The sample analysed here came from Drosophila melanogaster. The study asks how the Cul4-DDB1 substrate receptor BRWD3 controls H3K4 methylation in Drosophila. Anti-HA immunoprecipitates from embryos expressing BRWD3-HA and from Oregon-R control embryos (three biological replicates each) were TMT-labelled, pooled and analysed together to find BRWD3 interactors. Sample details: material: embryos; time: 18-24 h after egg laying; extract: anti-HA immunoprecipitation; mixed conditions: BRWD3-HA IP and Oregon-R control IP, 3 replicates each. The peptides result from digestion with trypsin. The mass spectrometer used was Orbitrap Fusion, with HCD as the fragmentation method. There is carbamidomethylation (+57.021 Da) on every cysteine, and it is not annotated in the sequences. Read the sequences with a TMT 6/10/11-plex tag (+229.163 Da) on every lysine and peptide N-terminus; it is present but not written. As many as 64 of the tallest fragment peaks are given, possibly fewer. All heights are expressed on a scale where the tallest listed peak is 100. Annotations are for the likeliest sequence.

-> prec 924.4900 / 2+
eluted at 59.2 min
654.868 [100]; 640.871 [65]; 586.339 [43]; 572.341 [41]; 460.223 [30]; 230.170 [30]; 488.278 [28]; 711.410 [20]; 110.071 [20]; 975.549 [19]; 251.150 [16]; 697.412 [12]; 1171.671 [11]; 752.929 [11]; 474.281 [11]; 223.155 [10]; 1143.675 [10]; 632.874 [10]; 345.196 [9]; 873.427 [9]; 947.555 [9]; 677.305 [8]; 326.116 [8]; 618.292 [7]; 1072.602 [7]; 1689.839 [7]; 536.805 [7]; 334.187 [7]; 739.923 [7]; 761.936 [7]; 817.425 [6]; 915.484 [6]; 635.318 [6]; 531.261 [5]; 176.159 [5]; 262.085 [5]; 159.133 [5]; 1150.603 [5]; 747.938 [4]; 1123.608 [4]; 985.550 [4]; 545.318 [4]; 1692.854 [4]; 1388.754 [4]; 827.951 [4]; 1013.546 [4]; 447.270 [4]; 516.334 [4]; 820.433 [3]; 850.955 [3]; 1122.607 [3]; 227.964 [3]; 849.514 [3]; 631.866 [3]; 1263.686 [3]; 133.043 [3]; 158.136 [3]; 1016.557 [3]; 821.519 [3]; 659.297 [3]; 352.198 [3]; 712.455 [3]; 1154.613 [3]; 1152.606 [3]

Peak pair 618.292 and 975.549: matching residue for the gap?
The gap amounts to 357.257; the matching residue is lysine (K) with a TMT 6/10/11-plex tag at residue mass 357.258.

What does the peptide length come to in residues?
12 residues.

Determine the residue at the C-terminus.
Phenylalanine, symbol F.

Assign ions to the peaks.
imm H at 110.071 | imm C(cam) at 133.043 | internal-HL-CO at 223.155 | cleaved tag at 230.170 | internal-HL at 251.150 | internal-TC at 262.085 | y2 at 326.116 | internal-PVH at 334.187 | b1 at 345.196 | internal-HLT at 352.198 | internal-PVHL at 447.270 | b2 at 460.223 | internal-ASK at 516.334 | b3 at 531.261 | b6^2+ at 536.805 | b7^2+ at 586.339 | b4 at 618.292 | b8^2+ at 654.868 | y5-H2O at 659.297 | y5 at 677.305 | b9^2+ at 711.410 | b10-H2O^2+ at 752.929 | b10^2+ at 761.936 | y7 at 873.427 | parent-H2O^2+ at 915.484 | a5 at 947.555 | b5 at 975.549 | b6 at 1072.602 | a7 at 1143.675 | b7 at 1171.671 | y10 at 1388.754

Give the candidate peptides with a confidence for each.
DDASKPVHLTCF - 99%

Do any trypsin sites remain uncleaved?
No missed cleavages.